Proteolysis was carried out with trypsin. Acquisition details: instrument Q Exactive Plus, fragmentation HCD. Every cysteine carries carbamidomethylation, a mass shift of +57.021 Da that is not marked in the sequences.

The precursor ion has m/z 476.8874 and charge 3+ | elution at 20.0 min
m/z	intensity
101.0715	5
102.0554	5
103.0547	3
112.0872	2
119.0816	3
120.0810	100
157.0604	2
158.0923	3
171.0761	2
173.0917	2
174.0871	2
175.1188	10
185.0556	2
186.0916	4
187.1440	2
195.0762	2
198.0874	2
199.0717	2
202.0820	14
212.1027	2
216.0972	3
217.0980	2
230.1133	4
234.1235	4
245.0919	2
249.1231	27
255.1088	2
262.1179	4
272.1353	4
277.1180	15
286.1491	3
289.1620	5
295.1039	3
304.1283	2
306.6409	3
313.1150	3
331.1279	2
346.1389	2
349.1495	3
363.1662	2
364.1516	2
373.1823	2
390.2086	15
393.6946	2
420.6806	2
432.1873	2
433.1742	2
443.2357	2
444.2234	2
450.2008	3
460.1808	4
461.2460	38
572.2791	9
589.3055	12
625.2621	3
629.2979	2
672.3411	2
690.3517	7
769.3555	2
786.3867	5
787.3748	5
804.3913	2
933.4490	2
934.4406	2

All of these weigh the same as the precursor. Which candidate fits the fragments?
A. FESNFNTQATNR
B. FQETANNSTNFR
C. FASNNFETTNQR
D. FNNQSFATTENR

A, that is, FESNFNTQATNR.

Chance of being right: 99%
Peaks accounted for: y1 = 175.1188, y2 = 289.1620, y3 = 390.2086, y4 = 461.2460, y5 = 589.3055, y6 = 690.3517, y7 = 804.3913, b2 = 277.1180, b3 = 364.1516, b5 = 625.2621, y1-NH3 = 158.0923, y2-NH3 = 272.1353, y3-NH3 = 373.1823, y4-H2O = 443.2357, y4-NH3 = 444.2234, y5-NH3 = 572.2791, y5-H2O(2+) = 286.1491, y6-H2O = 672.3411, y7-H2O = 786.3867, y7-NH3 = 787.3748, y7-H2O(2+) = 393.6946, y8-H2O = 933.4490, y8-NH3 = 934.4406, b3-H2O = 346.1389, b4-H2O = 460.1808, a2 = 249.1231, internal AT = 173.0917, internal SN-CO = 174.0871, internal NT-H2O = 198.0874, internal SN = 202.0820, internal TQ-H2O = 212.1027, internal NT = 216.0972, internal TQ = 230.1133, internal NF-CO = 234.1235, internal NF = 262.1179, internal SNF = 349.1495, internal FNT = 363.1662, immonium Q = 101.0715, immonium E = 102.0554, immonium R-NH3 = 112.0872, immonium F = 120.0810